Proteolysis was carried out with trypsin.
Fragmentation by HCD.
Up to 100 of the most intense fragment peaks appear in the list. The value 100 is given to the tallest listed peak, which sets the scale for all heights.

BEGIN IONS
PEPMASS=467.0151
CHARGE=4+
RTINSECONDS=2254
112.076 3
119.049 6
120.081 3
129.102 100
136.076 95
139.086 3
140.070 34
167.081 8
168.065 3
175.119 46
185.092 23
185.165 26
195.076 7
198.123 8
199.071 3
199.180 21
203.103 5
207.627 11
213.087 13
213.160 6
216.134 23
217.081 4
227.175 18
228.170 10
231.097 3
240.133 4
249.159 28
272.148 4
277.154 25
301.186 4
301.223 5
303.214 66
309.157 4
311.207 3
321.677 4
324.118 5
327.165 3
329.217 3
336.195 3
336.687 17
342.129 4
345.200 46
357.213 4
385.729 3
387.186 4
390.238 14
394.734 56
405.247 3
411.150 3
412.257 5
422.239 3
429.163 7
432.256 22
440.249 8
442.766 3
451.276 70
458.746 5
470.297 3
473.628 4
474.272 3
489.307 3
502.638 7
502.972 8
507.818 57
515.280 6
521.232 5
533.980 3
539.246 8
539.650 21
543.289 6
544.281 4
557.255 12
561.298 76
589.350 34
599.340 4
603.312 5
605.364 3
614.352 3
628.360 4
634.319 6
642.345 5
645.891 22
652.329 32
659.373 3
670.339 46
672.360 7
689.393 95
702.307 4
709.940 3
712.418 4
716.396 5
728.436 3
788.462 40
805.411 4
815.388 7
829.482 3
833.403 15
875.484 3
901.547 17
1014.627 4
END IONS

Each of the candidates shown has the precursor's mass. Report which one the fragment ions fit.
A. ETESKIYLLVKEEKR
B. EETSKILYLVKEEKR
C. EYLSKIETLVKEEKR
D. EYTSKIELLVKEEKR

The answer is A, ETESKIYLLVKEEKR.

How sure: 0.99
Peak assignments: y1+ = 175.119, y2+ = 303.214, y3+ = 432.256, y4+ = 561.298, y5+ = 689.393, y5++ = 345.200, y6+ = 788.462, y6++ = 394.734, y7+ = 901.547, y7++ = 451.276, y7+++ = 301.186, y8+ = 1014.627, y8++ = 507.818, y9++ = 589.350, y10++ = 645.891, y11++ = 709.940, y11+++ = 473.628, y12+++ = 502.638, b2+ = 231.097, y3-H2O++ = 207.627, y4-H2O+ = 543.289, y4-H2O++ = 272.148, y5-H2O++ = 336.195, y5-NH3++ = 336.687, y6-H2O++ = 385.729, y7-NH3++ = 442.766, b2-H2O+ = 213.087, b3-H2O+ = 342.129, b4-H2O+ = 429.163, b5-H2O+ = 557.255, b6-H2O+ = 670.339, b7-H2O+ = 833.403, a2+ = 203.103, internal LV-CO = 185.165, internal SK-H2O = 198.123, internal ES-H2O = 199.071, internal LL-CO = 199.180, internal LV = 213.160, internal SK = 216.134, internal ES = 217.081, internal LL = 227.175, internal VK = 228.170, internal IY-CO = 249.159, internal IY = 277.154, internal SKI-H2O = 311.207, internal SKI = 329.217, internal VKE = 357.213, internal KEE = 387.186, internal IYL = 390.238, internal KIY = 405.247, internal LVKE = 470.297, internal YLLV = 489.307, internal KEEK = 515.280, Y immonium = 136.076, y12+++ iso1 = 502.972